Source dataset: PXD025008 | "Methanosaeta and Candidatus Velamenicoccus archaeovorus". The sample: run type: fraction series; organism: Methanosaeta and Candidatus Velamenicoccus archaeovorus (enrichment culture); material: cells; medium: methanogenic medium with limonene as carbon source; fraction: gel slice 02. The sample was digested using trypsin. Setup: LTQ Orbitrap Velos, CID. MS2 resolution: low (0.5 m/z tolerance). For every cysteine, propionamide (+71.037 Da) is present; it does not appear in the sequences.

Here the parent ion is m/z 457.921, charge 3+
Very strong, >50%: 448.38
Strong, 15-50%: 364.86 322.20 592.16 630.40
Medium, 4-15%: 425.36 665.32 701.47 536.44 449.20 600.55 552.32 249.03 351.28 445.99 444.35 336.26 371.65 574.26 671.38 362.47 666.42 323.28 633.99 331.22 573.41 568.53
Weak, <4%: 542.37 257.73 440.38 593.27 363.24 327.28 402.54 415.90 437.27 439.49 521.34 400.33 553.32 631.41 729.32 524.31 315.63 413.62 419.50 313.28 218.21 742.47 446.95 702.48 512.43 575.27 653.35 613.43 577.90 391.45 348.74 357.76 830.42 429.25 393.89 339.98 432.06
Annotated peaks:
y2	218.21
y3	331.22
y4	444.35
y5	573.41
y6	630.40
y7	701.47
y7++	351.28
y8++	415.90
y10++	536.44
y11++	600.55
b4	429.25
b5	542.37
b6	671.38
b6++	336.26
b7	742.47
b10++	521.34
y3-H2O	313.28
b5-H2O	524.31
y6 13C	631.41
y7 13C	702.48
Candidates:
* DGQKIEAGELIAK 99%
Chemical formula: C59H102N16O21
Monoisotopic mass: 1370.7405 Da
Share of listed intensity explained: 25%
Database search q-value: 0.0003
Neutral mass: 1370.741 Da
Order taken from the database: D1-G2, A12-K13